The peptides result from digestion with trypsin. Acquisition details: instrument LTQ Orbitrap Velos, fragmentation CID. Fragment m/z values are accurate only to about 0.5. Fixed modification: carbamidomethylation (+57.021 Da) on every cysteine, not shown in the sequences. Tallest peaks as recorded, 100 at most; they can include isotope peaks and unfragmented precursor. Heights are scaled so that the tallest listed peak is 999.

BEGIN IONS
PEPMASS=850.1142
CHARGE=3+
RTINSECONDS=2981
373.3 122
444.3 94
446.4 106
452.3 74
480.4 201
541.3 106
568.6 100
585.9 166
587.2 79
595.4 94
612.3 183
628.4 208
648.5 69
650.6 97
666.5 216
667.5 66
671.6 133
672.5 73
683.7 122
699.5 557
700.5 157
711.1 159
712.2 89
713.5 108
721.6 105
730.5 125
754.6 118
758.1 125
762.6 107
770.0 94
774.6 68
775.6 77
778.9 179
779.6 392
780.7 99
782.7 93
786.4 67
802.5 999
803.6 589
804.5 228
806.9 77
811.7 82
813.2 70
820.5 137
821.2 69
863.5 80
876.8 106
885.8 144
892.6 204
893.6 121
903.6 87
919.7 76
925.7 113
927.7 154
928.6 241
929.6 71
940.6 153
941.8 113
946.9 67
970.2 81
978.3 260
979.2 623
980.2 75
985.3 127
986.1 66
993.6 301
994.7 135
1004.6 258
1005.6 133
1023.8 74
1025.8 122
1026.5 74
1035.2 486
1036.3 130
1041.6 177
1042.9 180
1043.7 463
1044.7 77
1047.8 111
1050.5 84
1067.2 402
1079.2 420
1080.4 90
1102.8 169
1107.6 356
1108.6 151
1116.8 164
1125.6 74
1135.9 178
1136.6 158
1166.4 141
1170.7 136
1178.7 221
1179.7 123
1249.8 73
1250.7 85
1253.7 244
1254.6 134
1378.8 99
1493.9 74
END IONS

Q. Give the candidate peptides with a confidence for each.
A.
* IRGGMLAMPKDEAANTLIADYVAK, confident

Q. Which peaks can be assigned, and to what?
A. 480.4: y4 | 585.9: b11^2+ | 595.4: y5 | 628.4: b6 | 648.5: y6-H2O | 650.6: b12^2+ | 666.5: y6 | 667.5: y6 13C | 699.5: b7 | 700.5: b7 13C | 721.6: b14^2+ | 779.6: y7 | 780.7: y7 13C | 802.5: a8 or y15-H2O^2+ | 811.7: y15^2+ | 885.8: b17^2+ | 892.6: y8 | 893.6: y8 13C | 925.7: y17^2+ | 927.7: b9 | 993.6: y9 | 994.7: y9 13C | 1035.2: b20^2+ | 1107.6: y10 | 1108.6: y10 13C | 1116.8: b21^2+ | 1166.4: b22^2+ | 1170.7: b11 | 1178.7: y11 | 1179.7: y11 13C | 1249.8: y12 | 1378.8: y13 | 1493.9: y14

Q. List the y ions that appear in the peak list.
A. y4, y5, y6, y7, y8, y9, y10, y11, y12, y13, y14, y15 and y17.

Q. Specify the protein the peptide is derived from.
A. Collectin-10 (COLEC10, Q9Y6Z7), residues 178 to 201.

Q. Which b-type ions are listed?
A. b6, b7, b9, b11, b12, b14, b17, b20, b21 and b22.